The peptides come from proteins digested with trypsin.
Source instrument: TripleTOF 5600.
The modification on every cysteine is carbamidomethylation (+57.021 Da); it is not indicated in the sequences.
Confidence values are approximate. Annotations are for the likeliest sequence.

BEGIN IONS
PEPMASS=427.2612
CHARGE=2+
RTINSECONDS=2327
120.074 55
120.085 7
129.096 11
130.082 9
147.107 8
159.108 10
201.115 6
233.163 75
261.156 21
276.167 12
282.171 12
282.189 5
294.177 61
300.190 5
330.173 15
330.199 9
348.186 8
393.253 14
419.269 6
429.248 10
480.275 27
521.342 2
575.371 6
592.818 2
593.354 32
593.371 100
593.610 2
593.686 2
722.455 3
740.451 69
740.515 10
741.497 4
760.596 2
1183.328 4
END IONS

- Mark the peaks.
  a(2) 233.163
b(2) 261.156
y(2)-H2O 276.167
y(2) 294.177
int LSV 300.190
int FLS 348.186
y(4) 480.275
y(5) 593.354

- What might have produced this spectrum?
  IFLSVFK
Match confidence: 0.98

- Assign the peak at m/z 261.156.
  The peak at m/z 261.156 is assigned to b(2), which represents the first 2 residues (IF), charge 1+.

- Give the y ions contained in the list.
  y2, y4 and y5.